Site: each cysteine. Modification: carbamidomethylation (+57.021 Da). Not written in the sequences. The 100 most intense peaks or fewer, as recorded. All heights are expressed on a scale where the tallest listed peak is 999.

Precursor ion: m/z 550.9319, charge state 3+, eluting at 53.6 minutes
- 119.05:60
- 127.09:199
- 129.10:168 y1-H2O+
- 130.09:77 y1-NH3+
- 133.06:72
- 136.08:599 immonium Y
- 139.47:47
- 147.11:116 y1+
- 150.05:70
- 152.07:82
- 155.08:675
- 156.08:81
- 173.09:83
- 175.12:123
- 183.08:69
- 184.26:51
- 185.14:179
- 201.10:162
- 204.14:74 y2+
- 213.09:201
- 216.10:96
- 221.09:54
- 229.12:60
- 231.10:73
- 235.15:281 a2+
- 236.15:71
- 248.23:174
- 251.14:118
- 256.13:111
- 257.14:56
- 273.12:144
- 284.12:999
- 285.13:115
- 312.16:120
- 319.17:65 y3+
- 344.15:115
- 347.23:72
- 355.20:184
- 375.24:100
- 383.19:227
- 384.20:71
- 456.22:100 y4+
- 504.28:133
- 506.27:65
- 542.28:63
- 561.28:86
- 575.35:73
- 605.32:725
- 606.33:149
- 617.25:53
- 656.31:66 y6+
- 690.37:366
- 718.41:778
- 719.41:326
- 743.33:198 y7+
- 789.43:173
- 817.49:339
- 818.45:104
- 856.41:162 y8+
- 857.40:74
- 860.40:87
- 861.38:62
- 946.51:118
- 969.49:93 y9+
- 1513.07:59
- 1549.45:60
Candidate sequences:
- YVSQGM[Oxidation]ILSAEHDGK (99%)
Modified residues: oxidation on M6; Molecular formula: C70H111N19O25S; Matched intensity: 18%; Backbone bonds with an ion: 8 of 14; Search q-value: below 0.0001; Observed mass: 1649.774 Da; Order taken from the database: Y1-M6, A10-E11

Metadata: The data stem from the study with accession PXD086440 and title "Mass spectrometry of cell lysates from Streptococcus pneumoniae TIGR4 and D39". The study's record names Streptococcus pneumoniae TIGR4 and Streptococcus pneumoniae D39. The peptides come from proteins digested with trypsin. Acquisition was done on Q Exactive HF.